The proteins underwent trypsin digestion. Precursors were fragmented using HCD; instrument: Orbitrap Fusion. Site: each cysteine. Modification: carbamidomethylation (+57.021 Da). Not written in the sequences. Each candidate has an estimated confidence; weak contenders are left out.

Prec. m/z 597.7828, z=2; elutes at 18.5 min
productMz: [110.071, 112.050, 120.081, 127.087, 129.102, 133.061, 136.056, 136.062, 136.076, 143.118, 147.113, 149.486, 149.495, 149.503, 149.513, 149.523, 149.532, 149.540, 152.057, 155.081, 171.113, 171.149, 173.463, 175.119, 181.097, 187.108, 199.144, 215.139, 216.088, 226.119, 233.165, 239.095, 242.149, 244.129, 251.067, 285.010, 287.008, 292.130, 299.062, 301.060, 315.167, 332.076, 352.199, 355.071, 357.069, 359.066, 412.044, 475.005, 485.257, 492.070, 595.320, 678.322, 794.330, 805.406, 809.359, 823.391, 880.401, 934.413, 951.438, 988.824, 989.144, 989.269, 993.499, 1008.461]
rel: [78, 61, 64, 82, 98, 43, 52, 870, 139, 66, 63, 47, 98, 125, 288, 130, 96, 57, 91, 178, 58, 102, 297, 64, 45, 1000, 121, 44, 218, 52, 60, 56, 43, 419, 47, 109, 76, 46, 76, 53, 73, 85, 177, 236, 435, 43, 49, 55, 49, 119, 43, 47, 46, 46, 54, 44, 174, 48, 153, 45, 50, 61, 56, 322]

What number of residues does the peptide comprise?
Peptide length = 12 residues.

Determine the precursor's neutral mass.
It comes to 1193.551 Da, via (m/z − 1.00728) × 2.

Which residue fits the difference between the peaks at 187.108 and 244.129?
The gap comes to 57.021. The residue that fits is glycine (G), residue mass 57.021.

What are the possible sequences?
TLHPDNMAAGPA
Probability correct: 0.99

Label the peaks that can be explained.
187.108 = y2 +PA, 244.129 = y3 +G, 315.167 = y4 +A, 215.139 = b2 +TL, 352.199 = b3 +H, 678.322 = b6 +PDN, 809.359 = b7 +M, 880.401 = b8 +A, 951.438 = b9 +A, 1008.461 = b10 +G, 226.119 = y3-H2O, 934.413 = b9-NH3, 110.071 = H immonium

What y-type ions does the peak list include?
y2, y3 and y4.